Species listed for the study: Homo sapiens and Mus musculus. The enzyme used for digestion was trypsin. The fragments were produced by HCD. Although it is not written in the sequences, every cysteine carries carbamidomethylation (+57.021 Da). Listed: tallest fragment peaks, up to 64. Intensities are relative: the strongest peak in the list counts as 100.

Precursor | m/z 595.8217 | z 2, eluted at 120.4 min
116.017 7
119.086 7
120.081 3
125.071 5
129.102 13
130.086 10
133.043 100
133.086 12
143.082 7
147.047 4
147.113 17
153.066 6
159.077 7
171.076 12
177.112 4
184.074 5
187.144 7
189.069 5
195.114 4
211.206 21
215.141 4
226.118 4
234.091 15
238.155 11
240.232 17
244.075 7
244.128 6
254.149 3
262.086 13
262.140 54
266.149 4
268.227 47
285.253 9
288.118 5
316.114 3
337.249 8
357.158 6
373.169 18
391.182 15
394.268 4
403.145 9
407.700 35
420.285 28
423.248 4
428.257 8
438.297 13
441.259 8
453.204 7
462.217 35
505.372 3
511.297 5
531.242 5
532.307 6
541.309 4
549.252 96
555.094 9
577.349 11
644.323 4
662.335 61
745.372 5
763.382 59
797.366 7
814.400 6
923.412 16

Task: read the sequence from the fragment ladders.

Precursor neutral mass is 1189.629 Da (m/z 595.8217, charge state 2+).

The y ladder begins at 19.018 (water plus a proton) and is read from the C-terminus:
y1 147.113: +128.095 = K
y2 262.140: +115.027 = D
y3 391.182: +129.042 = E
y4 462.217: +71.035 = A
y5 549.252: +87.035 = S
y6 662.335: +113.083 = L/I
y7 763.382: +101.047 = T
y8 923.412: +160.030 = C(+57.02)
The gap from the last y ion to the whole peptide (MH+) is 267.22, which corresponds to G with the terminal +210.20

b ladder as read from the N-terminus, with a proton (1.007) as the base:
b1 268.227: +267.220 = G with the terminal +210.20
b2 428.257: +160.030 = C(+57.02)

The match is (myr)-GCTLSAEDK (calculated mass 1189.626 Da). Note that the steps do not separate L from I.

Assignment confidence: 0.90
Marked peaks: 129.102: y1-H2O | 130.086: y1-NH3 | 133.043: C(cam) immonium | 147.113: y1 | 159.077: int. SA | 187.144: int. TL-CO | 215.141: int. TL | 234.091: int. CT-CO | 240.232: a1 | 244.075: int. CT-H2O | 244.128: y2-H2O | 262.086: int. CT | 262.140: y2 | 268.227: b1 | 288.118: int. SAE | 316.114: int. AED | 373.169: y3-H2O | 391.182: y3 | 403.145: int. SAED | 428.257: b2 | 453.204: y8-H2O^2 | 462.217: y4 | 511.297: b3-H2O | 531.242: y5-H2O | 549.252: y5 | 644.323: y6-H2O | 662.335: y6 | 745.372: y7-H2O | 763.382: y7 | 923.412: y8